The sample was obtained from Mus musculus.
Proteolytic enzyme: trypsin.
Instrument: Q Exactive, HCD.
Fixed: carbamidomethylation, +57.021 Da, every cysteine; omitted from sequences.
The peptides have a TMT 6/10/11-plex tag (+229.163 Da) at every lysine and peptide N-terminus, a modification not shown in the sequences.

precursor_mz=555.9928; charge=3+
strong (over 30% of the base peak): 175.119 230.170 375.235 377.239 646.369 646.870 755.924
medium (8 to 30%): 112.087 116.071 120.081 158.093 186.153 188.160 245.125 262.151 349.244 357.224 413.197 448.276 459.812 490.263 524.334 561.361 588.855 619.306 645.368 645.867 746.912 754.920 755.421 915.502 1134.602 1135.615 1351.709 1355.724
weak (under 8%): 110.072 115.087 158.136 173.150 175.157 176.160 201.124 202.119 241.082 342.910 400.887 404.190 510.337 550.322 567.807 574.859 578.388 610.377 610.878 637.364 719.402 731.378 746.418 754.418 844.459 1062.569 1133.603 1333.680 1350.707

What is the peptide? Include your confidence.
FALKEEDISR (confident, 99%)

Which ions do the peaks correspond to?
175.119,y1
262.151,y2
375.235,y3
490.263,y4
619.306,y5
645.368,y9²⁺
377.239,b1
448.276,b2
561.361,b3
459.812,b4²⁺
524.334,b5²⁺
588.855,b6²⁺
646.369,b7²⁺
158.093,y1-NH3
245.125,y2-NH3
357.224,y3-H2O
637.364,b7-H2O²⁺
349.244,a1
550.322,p-NH3³⁺
201.124,IS internal
731.378,KEED internal
112.087,immonium R-NH3
120.081,immonium F
230.170,intact tag
645.867,y9²⁺+i
646.870,b7²⁺+i

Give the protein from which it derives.
Mitochondrial fission regulator 1-like (Mtfr1l, Q9CWE0), residues 277 to 286.